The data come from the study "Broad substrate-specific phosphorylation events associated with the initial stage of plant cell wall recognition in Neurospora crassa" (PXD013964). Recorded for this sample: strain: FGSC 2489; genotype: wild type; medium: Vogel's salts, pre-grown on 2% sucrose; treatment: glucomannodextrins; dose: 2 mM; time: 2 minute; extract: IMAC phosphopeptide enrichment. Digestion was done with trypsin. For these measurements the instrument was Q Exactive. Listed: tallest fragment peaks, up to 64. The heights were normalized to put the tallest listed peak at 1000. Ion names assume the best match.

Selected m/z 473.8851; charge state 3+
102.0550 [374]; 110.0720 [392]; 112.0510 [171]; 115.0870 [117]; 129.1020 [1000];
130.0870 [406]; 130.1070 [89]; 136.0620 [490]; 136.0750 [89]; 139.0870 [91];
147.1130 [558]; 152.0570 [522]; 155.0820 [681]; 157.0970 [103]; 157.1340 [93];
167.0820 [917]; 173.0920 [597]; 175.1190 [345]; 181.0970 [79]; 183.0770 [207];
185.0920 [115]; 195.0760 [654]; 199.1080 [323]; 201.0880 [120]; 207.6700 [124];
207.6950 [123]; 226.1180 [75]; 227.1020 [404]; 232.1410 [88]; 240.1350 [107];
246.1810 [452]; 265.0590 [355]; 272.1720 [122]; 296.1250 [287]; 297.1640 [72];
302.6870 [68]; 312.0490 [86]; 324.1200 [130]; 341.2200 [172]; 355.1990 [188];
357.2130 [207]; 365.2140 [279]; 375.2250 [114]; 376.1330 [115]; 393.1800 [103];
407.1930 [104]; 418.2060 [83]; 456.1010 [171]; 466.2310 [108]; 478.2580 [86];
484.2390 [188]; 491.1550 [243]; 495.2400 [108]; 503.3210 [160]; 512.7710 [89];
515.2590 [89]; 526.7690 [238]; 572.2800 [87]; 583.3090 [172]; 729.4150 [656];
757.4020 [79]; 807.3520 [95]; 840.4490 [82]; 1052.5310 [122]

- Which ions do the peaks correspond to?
  129.10,y1-H2O
729.42,y6
173.09,a2
147.11,y1
246.18,y2
130.09,y1-NH3
102.06,a1
365.21,y6++
491.16,int(PS[+79.9663]PE)
357.21,y3-H2O
183.08,b2-H2O
484.24,int(EPEK)
355.20,int(PEK)
583.31,int(PEKEV)
503.32,y4
201.09,b2
375.23,y3
407.19,y10+++
130.11,y1-H2O iso1
512.77,y9-H3PO4++
478.26,y8++
840.45,y7-H2O

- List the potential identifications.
  EAPS[+79.9663]PEPEKEVK
Estimated probability: 0.99